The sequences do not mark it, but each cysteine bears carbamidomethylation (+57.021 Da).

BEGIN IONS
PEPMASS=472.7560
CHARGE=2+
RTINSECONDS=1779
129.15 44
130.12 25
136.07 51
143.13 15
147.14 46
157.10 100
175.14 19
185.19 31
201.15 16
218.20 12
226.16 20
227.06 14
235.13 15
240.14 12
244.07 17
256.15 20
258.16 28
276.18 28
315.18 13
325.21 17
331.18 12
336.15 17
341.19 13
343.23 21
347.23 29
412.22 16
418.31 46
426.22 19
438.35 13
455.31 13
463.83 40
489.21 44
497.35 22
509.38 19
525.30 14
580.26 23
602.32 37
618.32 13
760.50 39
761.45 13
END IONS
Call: QDVLAAAEK [0.99]
Mass error: -0.0 ppm; Matched intensity: 48%; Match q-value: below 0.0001; Protein match: Dihydrolipoamide acetyltransferase component of pyruvate dehydrogenase complex (sucB, I7GD73)
What each peak is:
147.14: y1
276.18: y2
347.23: y3
418.31: y4
489.21: y5
602.32: y6
244.07: b2
343.23: b3
129.15: y1-H2O
258.16: y2-H2O
226.16: b2-H2O
325.21: b3-H2O
438.35: b4-H2O
509.38: b5-H2O
580.26: b6-H2O
315.18: a3
463.83: precursor-H2O++

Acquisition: Taxon: Mycolicibacterium smegmatis. Recorded for this sample: material: whole cells; medium: Middlebrook 7H9; time: mid-exponential phase (OD600 0.8); genotype: wild type. Protein digestion was performed with trypsin. For these measurements the instrument was Orbitrap Fusion. Fragment m/z values are accurate only to about 0.5.